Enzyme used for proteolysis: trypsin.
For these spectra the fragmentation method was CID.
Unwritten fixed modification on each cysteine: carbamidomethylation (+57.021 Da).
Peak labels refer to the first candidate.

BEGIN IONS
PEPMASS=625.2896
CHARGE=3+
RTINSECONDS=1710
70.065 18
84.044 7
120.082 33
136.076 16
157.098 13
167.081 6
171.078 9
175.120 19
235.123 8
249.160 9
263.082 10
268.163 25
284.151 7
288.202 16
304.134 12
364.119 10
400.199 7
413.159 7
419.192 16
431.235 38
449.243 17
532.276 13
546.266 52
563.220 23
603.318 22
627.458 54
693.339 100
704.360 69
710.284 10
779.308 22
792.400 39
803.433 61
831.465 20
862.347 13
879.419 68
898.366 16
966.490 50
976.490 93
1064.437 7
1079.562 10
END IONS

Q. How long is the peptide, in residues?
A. Number of residues: 16.

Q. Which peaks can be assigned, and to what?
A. 693.339 y5, 976.490 y8, 879.419 y7, 546.266 y4, 792.400 y6, 431.235 y3, 120.082 Imm-F, 563.220 b5, 779.308 b7-H2O, 175.120 y1, 70.065 Imm-P, 898.366 b8, 364.119 internal TM[Oxidation]D, 710.284 b6, 1064.437 b10-H2O, 84.044 Imm-Q-NH3

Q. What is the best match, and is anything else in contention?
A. QATM[Oxidation]DFSTPSVFDQQR (confidence 99%)

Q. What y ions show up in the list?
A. y1, y3, y4, y5, y6, y7 and y8.

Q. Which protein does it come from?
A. Ankyrin repeat domain-containing protein 55 (ANKRD55, Q3KP44), residues 4 to 19.

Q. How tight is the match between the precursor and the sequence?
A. Expected m/z 625.2844; deviation +8.4 ppm.